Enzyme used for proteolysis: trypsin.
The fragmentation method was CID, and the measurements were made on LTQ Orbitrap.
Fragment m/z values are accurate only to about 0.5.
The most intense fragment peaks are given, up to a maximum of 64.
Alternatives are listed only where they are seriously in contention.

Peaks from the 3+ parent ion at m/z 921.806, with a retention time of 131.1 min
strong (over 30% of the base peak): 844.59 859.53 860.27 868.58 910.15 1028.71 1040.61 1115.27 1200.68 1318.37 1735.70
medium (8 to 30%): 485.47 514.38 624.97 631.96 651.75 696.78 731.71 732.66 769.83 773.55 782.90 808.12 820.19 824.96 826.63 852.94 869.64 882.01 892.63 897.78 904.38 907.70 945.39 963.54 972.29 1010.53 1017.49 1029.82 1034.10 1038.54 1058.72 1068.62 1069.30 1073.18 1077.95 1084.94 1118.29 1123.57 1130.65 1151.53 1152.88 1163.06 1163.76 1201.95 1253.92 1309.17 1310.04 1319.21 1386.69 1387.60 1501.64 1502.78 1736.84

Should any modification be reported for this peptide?
Reportable modification: yes; carbamidomethylation on C15.

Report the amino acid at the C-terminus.
Lysine (K).

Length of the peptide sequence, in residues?
A total of 25 residues.

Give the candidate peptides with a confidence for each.
1. KEGTLTTIALPHDWC[+57.0215]GYGEVIAGFK | 99%

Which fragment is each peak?
631.96 -> b12++, 773.55 -> b14-H2O++, 820.19 -> y14++, 826.63 -> b8-H2O, 844.59 -> b8, 859.53 -> y15-H2O++, 868.58 -> y15++, 882.01 -> b16-H2O++, 963.54 -> b17-H2O++, 1017.49 -> y18++, 1028.71 -> b10, 1029.82 -> b10 iso1, 1040.61 -> y10, 1058.72 -> y19-H2O++, 1115.27 -> b20++, 1118.29 -> y20++, 1200.68 -> y11, 1253.92 -> y23++, 1309.17 -> b24++ or y24-H2O++, 1318.37 -> y24++, 1386.69 -> y12, 1387.60 -> y12 iso1, 1501.64 -> y13, 1502.78 -> y13 iso1, 1735.70 -> y15, 1736.84 -> y15 iso1

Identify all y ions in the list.
y10, y11, y12, y13, y14, y15, y18, y20, y23 and y24.

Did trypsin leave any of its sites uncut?
1, after K1.

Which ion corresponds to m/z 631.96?
The ion b12++ accounts for m/z 631.96: the first 12 residues (KEGTLTTIALPH), charge 2+.

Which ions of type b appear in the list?
b8, b10, b12 and b20.